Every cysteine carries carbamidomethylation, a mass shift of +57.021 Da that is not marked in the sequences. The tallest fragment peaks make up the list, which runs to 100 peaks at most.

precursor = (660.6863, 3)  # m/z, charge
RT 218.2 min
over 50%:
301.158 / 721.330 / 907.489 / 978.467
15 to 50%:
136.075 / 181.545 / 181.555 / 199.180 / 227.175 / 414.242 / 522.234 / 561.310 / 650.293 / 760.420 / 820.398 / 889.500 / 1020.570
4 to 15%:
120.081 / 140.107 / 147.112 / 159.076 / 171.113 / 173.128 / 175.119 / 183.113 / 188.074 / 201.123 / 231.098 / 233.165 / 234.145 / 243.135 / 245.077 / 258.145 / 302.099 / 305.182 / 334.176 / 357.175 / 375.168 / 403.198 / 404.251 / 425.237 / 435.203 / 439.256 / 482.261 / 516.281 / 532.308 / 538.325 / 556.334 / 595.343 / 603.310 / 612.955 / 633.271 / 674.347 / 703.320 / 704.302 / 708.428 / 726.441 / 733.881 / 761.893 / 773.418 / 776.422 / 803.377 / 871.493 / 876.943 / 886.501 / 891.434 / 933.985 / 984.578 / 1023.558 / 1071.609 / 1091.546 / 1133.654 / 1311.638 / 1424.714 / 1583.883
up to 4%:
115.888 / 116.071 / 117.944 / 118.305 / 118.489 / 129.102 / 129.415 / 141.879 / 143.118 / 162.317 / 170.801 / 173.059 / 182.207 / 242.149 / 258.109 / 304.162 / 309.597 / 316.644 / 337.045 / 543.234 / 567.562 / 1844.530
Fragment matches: 175.119 [y1], 304.162 [y2], 435.203 [y3], 522.234 [y4], 650.293 [y5], 721.330 [y6], 820.398 [y7], 891.434 [y8], 978.467 [y9], 1091.546 [y10], 1311.638 [y12], 1424.714 [y13], 933.985 [y17 2+], 227.175 [b2], 556.334 [b5], 726.441 [b7], 889.500 [b8], 633.271 [y5-NH3], 316.644 [y5-H2O 2+], 703.320 [y6-H2O], 704.302 [y6-NH3], 803.377 [y7-NH3], 439.256 [b4-H2O], 538.325 [b5-H2O], 708.428 [b7-H2O], 871.493 [b8-H2O], 984.578 [b9-H2O], 1071.609 [b10-H2O], 199.180 [a2], 143.118 [internal-LG-CO], 159.076 [internal-SA], 171.113 [internal-LG], 173.128 [internal-TV-CO], 183.113 [internal-TV-H2O], 201.123 [internal-TV], 231.098 [internal-ET], 242.149 [internal-AVA], 243.135 [internal-LE], 258.145 [internal-SAV], 334.176 [internal-LGY], 136.075 [imm(Y)]
Candidate: LLETVLGYISAVAQSMER
Est. probability: 99%
Formula: C87H146N22O28S | Calculated mass: 1979.0398 Da | Mass error: -1.4 ppm | Matched intensity: 52% | Cleavages seen: 15 of 17 | Observed mass: 1979.037 Da | Residues the ladder does not order: E3-V5

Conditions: Species listed for the study: Escherichia coli and Homo sapiens. Live, formaldehyde-fixed or fixed+permeabilized A549 cells labeled with 1 mM NHS ester for 30 min, Tris-quenched, formaldehyde reversed by boiling, SP3 cleanup, trypsin digest, C18 ZipTip; nanoLC C18 50 cm, Orbitrap Eclipse DDA stepped HCD. Sample details: strain: A549; material: cells; treatment: no fixation; dose: 1 mM labeling reagent; time: 30 min labeling; medium: Ham's F-12K with 10% FBS. Peptides were produced with trypsin as the protease. The measurements used Orbitrap Eclipse as the mass spectrometer and HCD for fragmentation.